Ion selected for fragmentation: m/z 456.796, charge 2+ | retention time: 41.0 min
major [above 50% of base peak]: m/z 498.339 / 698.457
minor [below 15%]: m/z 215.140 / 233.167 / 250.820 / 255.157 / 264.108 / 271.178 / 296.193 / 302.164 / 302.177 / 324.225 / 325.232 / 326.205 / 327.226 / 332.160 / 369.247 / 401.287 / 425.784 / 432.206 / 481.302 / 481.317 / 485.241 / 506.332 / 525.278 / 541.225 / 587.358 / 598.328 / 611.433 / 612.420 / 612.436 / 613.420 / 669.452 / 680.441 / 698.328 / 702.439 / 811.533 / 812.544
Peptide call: TLSIPLLR
Assignment confidence: 0.99
Other possibilities: none in contention
PTMs: none; Calculated mass: 911.5804 Da; Explained intensity: 73%; Protein: Ferritin-like domain protein (CCNA_01806, A0A0H3CAC8); Protein positions: 326-333; Protein's organism: Caulobacter vibrioides; Measured neutral mass: 911.577 Da; Order not fixed by the main ion series: L6-R8
Assignments: 215.14 b2, 271.18 y2-NH3, 302.18 b3, 401.29 y3, 481.32 y4-NH3, 498.34 y4, 611.43 y5, 680.44 y6-H2O, 698.46 y6, 811.53 y7

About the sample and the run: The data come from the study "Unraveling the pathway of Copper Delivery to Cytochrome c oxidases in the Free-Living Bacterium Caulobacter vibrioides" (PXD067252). Species: Caulobacter vibrioides NA1000. Conditions of this sample: strain: NA1000; material: whole cells. Proteins were cut into peptides with trypsin. For these measurements the instrument was timsTOF Pro.